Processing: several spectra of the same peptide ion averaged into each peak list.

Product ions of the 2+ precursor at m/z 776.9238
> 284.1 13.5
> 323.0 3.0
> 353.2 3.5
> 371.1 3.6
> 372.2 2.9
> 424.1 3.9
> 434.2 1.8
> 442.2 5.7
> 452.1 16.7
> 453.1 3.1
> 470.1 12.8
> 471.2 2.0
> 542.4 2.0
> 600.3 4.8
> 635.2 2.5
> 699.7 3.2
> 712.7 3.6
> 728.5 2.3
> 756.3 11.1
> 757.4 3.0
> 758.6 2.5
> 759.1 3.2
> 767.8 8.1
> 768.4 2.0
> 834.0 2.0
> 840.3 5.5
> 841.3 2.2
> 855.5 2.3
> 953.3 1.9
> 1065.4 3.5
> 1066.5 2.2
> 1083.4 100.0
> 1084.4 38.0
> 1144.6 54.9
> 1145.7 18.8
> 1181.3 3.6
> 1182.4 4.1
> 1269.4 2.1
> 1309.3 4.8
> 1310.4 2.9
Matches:
- PGESVPMVGVVEKPK (99%)
Chemical formula: C69H117N17O21S
Monoisotopic mass: 1551.8331 Da
Matched intensity: 68%
Protein's organism: Escherichia coli
Order not fixed by the main ion series: P6-M7, G9-V10, V11-E12, K13-K15
Peak assignments:
  1083.4 y10
  1084.4 y10 M+1
  452.1 b5-H2O
  284.1 b3
  470.1 b5
  756.3 y7
  767.8 parent-H2O^2
  442.2 a5
  600.3 y5
  1182.4 y11
  1181.3 b12
  371.1 b4
  353.2 b4-H2O
  1065.4 y10-H2O
  699.7 y13^2
  453.1 b5-H2O M+1
  757.4 y7 M+1
  635.2 y12^2
  855.5 y8
  728.5 y14^2
  1269.4 y12
  471.2 b5 M+1
  953.3 b10

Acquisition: The biological material was derived from Escherichia coli. Method used for fragmentation: CID. Fragment masses are of low resolution, good to about 0.5 m/z.